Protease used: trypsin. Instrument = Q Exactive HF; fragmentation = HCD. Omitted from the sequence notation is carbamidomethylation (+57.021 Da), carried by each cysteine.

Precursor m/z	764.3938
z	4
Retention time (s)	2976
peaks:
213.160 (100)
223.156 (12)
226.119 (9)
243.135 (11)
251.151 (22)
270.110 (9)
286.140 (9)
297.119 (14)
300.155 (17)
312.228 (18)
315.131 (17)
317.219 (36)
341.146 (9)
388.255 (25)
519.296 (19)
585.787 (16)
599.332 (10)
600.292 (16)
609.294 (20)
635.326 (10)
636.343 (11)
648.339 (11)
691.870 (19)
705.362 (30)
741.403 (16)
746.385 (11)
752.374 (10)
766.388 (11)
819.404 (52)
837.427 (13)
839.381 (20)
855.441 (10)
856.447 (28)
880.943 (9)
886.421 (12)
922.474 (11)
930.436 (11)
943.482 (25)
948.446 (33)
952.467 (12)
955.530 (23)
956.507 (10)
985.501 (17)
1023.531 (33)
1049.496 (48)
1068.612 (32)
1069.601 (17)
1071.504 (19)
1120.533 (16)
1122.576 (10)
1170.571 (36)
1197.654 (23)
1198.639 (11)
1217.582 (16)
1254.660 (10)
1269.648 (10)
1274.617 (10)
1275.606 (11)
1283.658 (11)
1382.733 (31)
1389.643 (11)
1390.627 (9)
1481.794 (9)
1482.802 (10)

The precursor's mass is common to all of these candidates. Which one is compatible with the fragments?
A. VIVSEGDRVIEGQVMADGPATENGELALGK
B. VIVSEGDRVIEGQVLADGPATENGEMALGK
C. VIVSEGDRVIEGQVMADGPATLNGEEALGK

B - VIVSEGDRVIEGQVLADGPATENGEMALGK.

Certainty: 99%
Peak identities: 317.219 is y3, 388.255 is y4, 519.296 is y5, 648.339 is y6, 705.362 is y7, 819.404 is y8, 948.446 is y9, 1049.496 is y10, 1120.533 is y11, 1217.582 is y12, 609.294 is y12²⁺, 1274.617 is y13, 1389.643 is y14, 213.160 is b2, 312.228 is b3, 856.447 is b8, 955.530 is b9, 1068.612 is b10, 1197.654 is b11, 599.332 is b11²⁺, 1254.660 is b12, 1382.733 is b13, 691.870 is b13²⁺, 1481.794 is b14, 741.403 is b14²⁺, 930.436 is y9-H2O, 600.292 is y12-H2O²⁺, 226.119 is int GPA, 243.135 is int IE, 270.110 is int DGP, 297.119 is int EGQ-H2O, 300.155 is int IEG, 315.131 is int EGQ, 341.146 is int ADGP, 1482.802 is b14 isotope